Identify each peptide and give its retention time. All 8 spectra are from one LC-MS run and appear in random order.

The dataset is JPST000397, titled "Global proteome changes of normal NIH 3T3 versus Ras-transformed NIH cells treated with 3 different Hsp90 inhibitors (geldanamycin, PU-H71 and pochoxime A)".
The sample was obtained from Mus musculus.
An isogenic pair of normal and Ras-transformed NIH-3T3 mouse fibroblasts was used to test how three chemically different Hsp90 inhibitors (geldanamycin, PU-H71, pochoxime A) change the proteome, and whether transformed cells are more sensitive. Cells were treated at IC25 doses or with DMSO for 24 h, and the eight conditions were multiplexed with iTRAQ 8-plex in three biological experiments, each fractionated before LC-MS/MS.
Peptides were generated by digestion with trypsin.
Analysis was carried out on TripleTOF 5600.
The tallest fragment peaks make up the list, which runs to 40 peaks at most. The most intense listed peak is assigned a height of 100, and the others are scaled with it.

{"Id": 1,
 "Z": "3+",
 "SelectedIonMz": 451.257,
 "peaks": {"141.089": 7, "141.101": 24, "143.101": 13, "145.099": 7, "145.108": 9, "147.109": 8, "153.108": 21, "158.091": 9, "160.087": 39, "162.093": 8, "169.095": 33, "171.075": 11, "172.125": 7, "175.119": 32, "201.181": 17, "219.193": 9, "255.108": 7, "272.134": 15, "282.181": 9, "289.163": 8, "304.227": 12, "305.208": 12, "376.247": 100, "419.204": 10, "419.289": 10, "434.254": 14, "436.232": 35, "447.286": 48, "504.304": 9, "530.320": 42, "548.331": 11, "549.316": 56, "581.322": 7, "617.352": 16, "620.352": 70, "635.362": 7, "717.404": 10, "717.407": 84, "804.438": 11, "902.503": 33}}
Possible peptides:
  [iTRAQ8plex]-AATSPALFNR (confident, 99%)
Fragment ions: y1-NH3+ = 158.091, y1+ = 175.119, y2-NH3+ = 272.134, int. PAL = 282.181, y2+ = 289.163, b1+ = 376.247, y3-NH3+ = 419.204, a2+ = 419.289, y3+ = 436.232, b2+ = 447.286, b3-H2O+ = 530.320, b3+ = 548.331, y4+ = 549.316, b4-H2O+ = 617.352, y5+ = 620.352, b4+ = 635.362, y6+ = 717.404, y7+ = 804.438
RT: 23.0 min

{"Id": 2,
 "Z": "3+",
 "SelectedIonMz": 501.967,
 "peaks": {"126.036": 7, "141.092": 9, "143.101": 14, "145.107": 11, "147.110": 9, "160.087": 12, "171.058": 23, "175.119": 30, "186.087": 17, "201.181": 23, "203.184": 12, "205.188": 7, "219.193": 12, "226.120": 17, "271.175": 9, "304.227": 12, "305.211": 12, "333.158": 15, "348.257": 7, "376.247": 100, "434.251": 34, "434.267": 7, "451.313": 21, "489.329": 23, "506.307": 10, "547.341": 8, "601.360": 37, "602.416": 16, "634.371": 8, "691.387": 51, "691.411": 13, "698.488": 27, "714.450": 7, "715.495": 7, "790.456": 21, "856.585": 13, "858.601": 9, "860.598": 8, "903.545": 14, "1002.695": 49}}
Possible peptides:
  [iTRAQ8plex]-APQLVGQFIAR (confident, 99%)
Fragment ions: y1+ = 175.119, intact tag = 305.211, int. GQF = 333.158, a1+ = 348.257, b1+ = 376.247, y4+ = 506.307, b3+ = 601.360, y5+ = 634.371, y6+ = 691.387, b4+ = 714.450, y7+ = 790.456, y8+ = 903.545
RT: 39.0 min

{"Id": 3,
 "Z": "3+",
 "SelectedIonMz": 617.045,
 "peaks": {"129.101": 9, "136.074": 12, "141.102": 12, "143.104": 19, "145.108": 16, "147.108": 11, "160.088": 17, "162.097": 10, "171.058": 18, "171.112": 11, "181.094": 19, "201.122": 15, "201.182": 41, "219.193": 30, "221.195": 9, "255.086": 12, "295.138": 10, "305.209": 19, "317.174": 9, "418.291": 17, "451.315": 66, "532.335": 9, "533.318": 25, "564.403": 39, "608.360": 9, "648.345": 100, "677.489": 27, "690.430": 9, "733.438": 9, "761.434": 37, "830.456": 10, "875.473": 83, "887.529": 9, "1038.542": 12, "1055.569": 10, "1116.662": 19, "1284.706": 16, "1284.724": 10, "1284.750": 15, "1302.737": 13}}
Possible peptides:
  [iTRAQ8plex]-LDDINPTVLIK[iTRAQ8plex] (confident, 99%)
Fragment ions: int. TV = 201.122, intact tag = 305.209, b1+ = 418.291, y1+ = 451.315, b2+ = 533.318, y2+ = 564.403, b3+ = 648.345, y3+ = 677.489, a4+ = 733.438, b4+ = 761.434, b5+ = 875.473, b7-H2O+ = 1055.569
RT: 42.6 min

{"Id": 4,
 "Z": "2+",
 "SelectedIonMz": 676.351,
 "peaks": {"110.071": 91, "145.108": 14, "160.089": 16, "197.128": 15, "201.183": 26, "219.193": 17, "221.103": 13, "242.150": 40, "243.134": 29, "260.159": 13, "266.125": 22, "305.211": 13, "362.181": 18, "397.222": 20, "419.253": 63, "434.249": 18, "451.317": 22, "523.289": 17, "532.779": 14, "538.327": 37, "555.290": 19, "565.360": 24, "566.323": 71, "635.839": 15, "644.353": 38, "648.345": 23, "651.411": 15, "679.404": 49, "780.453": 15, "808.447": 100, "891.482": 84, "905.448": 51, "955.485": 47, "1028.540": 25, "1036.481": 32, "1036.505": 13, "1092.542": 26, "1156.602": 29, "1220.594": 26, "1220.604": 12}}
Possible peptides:
  [iTRAQ8plex]-NFLEM[Oxidation]HQL (confident, 99%)
Fragment ions: imm(H) = 110.071, y2-H2O+ = 242.150, y2-NH3+ = 243.134, y2+ = 260.159, int. HQ = 266.125, intact tag = 305.211, y3+ = 397.222, b1+ = 419.253, a2+ = 538.327, b2+ = 566.323, precursor-CH4SO++ = 644.353, a3+ = 651.411, b3+ = 679.404, a4+ = 780.453, b4+ = 808.447, b5-CH4SO+ = 891.482, b5+ = 955.485, b6-CH4SO+ = 1028.540, b6+ = 1092.542, b7-CH4SO+ = 1156.602, b7+ = 1220.604
RT: 31.3 min

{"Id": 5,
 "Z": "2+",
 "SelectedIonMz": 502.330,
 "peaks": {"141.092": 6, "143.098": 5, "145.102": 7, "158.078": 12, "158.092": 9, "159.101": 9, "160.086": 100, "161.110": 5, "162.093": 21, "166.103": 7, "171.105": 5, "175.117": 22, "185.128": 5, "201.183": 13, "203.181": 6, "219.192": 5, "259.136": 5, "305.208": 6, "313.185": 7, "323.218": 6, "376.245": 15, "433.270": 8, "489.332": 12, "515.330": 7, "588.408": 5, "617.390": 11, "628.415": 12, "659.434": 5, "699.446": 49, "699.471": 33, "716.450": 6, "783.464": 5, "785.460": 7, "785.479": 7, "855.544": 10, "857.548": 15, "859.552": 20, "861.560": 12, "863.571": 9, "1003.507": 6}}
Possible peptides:
  [iTRAQ8plex]-ALVAAVR (probable, 95%)
Fragment ions: y1-NH3+ = 158.092, y1+ = 175.117, intact tag = 305.208, b1+ = 376.245, b2+ = 489.332, y5+ = 515.330, b3+ = 588.408, y6+ = 628.415, b4+ = 659.434
RT: 22.3 min

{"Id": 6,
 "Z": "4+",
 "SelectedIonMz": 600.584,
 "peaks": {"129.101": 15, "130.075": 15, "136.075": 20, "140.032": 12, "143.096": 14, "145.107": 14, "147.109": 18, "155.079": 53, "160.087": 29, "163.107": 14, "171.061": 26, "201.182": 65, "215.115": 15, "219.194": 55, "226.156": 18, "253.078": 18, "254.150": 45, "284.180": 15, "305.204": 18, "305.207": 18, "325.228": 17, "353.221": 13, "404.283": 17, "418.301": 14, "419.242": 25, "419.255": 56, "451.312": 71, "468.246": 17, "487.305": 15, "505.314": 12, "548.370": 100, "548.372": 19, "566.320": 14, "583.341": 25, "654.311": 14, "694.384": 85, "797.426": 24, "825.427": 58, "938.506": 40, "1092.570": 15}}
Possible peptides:
  [iTRAQ8plex]-NFQMIPGVVDGEFLPK[iTRAQ8plex] (confident, 99%)
Fragment ions: int. PGV = 254.150, int. PGVV = 353.221, b1+ = 419.255, y1+ = 451.312, int. PGVVD = 468.246, y2+ = 548.372, b2+ = 566.320, b3+ = 694.384, a4+ = 797.426, b4+ = 825.427, b5+ = 938.506, b7+ = 1092.570
RT: 46.8 min

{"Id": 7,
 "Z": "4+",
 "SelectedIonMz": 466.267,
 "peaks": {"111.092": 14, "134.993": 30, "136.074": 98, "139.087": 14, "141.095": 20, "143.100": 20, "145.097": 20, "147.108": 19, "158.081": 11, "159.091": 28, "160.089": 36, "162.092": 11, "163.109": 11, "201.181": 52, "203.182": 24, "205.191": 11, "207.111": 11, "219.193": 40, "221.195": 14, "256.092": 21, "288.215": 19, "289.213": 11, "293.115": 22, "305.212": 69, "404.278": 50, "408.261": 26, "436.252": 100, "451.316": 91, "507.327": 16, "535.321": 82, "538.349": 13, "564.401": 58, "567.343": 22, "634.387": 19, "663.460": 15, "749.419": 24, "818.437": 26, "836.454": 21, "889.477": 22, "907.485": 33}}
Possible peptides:
  [iTRAQ8plex]-MVVDSAYEVIK[iTRAQ8plex] (confident, 99%)
Fragment ions: imm(Y) = 136.074, int. YE = 293.115, intact tag = 305.212, a1+ = 408.261, b1+ = 436.252, y1+ = 451.316, a2+ = 507.327, b2+ = 535.321, y2+ = 564.401, b3+ = 634.387, y3+ = 663.460, b4+ = 749.419, b5-H2O+ = 818.437, b5+ = 836.454, b6-H2O+ = 889.477, b6+ = 907.485
RT: 37.3 min

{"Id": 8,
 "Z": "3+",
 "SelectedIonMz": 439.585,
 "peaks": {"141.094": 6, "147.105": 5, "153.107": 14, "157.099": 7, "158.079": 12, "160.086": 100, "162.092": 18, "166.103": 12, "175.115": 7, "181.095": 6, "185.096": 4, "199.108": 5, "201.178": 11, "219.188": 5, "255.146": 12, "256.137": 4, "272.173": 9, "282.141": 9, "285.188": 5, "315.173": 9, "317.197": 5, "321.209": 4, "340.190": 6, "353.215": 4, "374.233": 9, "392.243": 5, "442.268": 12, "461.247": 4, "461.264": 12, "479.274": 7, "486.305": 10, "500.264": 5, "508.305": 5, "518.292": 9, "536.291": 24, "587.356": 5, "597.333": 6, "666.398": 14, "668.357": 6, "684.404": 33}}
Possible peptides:
  [iTRAQ8plex]-SSGPPTTIPR (confident, 99%)
Fragment ions: y2-NH3+ = 255.146, y2+ = 272.173, b1+ = 392.243, b2-H2O+ = 461.264, b2+ = 479.274, y4+ = 486.305, a3+ = 508.305, b3-H2O+ = 518.292, b3+ = 536.291, y5+ = 587.356, y6-H2O+ = 666.398, y6+ = 684.404
RT: 15.3 min